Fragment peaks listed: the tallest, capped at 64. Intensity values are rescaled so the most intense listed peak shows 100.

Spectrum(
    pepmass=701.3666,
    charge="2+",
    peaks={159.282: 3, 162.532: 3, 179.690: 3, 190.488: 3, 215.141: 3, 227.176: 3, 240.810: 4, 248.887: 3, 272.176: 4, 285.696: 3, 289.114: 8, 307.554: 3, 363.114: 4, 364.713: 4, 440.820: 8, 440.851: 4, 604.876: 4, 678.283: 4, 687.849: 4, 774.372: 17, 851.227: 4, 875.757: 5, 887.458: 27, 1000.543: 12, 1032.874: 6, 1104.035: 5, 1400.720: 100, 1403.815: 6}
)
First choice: SSNILLDGNLEAR
Confidence: 90%
Runners-up: -
Mods: none
Elemental formula: C58H100N18O22
Monoisotopic mass: 1400.7260 Da
Share of listed intensity explained: 25%
Observed mass: 1400.719 Da
Stretches of unproven order: S1-N3, D7-R13
Fragment matches:
289.114,b(3)
774.372,y(7)
887.458,y(8)
1000.543,y(9)

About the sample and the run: This sample is of Arabidopsis thaliana origin. Sample conditions: strain: Col-0; extract: anti-YFP co-immunoprecipitate. The peptides result from digestion with trypsin. Which instrument? Q Exactive. Processing: isotope clusters collapsed and converted to charge 1; other peaks left as measured.